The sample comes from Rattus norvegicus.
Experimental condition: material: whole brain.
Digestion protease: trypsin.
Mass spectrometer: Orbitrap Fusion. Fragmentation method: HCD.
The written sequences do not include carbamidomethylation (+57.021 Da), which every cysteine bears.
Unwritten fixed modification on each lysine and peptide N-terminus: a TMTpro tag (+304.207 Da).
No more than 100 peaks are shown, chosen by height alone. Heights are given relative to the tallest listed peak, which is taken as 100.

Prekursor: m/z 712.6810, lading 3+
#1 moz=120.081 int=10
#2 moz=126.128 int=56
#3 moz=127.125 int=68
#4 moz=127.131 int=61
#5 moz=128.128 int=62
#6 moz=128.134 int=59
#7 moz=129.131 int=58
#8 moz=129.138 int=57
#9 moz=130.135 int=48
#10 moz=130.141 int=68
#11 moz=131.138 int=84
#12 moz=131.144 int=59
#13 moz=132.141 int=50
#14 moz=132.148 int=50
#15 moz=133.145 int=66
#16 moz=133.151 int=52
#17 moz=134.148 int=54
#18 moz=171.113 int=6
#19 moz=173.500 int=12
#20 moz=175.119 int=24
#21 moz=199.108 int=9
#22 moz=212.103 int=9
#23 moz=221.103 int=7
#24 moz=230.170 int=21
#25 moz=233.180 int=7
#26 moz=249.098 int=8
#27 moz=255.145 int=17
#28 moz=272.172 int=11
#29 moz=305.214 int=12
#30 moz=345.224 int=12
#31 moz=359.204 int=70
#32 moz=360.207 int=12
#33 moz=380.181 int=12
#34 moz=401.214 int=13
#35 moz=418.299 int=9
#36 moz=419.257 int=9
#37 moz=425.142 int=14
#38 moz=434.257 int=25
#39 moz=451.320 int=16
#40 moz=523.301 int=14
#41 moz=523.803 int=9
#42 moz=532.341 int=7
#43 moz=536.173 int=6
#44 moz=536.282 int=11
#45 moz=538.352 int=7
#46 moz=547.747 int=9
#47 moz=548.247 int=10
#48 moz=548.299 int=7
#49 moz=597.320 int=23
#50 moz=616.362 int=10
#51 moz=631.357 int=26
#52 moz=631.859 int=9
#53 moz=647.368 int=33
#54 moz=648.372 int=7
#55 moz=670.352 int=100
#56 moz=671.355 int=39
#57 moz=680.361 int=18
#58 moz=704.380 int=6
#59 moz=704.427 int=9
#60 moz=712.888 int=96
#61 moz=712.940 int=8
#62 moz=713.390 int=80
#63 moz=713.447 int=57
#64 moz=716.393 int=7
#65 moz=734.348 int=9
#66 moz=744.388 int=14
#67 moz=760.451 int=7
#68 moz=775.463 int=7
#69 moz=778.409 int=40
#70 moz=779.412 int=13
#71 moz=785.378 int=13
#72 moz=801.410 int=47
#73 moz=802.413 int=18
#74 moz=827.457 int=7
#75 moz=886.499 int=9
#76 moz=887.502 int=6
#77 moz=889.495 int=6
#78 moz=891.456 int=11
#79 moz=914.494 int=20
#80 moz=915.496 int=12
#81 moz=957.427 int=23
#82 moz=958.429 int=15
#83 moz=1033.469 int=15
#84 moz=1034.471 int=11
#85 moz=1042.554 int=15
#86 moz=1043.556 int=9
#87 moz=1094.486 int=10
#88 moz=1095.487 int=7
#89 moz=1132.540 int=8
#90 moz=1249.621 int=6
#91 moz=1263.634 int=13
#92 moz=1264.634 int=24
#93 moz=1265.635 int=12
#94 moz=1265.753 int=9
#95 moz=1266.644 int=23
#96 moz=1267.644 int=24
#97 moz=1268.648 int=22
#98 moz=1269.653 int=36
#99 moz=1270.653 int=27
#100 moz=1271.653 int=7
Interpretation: EYFGLQHGDDPVDSPR
Match confidence: very strong
Mods: only the fixed ones
Monoisotopic mass: 2135.0244 Da
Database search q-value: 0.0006
From protein: protein-tyrosine-phosphatase (Ptpn3, A0ABK0L0K4)
Ions assigned: 175.119: y1, 272.172: y2, 359.204: y3, 670.352: y6, 785.378: y7, 957.427: y9, 1094.486: y10, 547.747: y10++, 434.257: b1, 597.320: b2, 744.388: b3, 801.410: b4, 914.494: b5, 1042.554: b6, 255.145: y2-NH3, 716.393: a3, 886.499: a5, 425.142: int HGDD, 120.081: imm(F), 305.214: whole tag, 126.128: reporter, 127.125: reporter, 127.131: reporter, 128.128: reporter, 128.134: reporter, 129.131: reporter, 129.138: reporter, 130.135: reporter, 130.141: reporter, 131.138: reporter, 131.144: reporter, 132.141: reporter, 132.148: reporter, 133.145: reporter, 133.151: reporter, 134.148: reporter, 360.207: y3 iso1, 548.247: y10++ iso1, 671.355: y6 iso1, 802.413: b4 iso1, 887.502: a5 iso1, 915.496: b5 iso1, 958.429: y9 iso1, 1043.556: b6 iso1, 1095.487: y10 iso1
Apparently also in the isolation window: IM[Oxidation]DPNIVGSEHYDVAR, charge 3, m/z 712.69; its peaks: 345.224: y3, 680.361: b3, 891.456: b5, 1033.469: y9, 1132.540: y10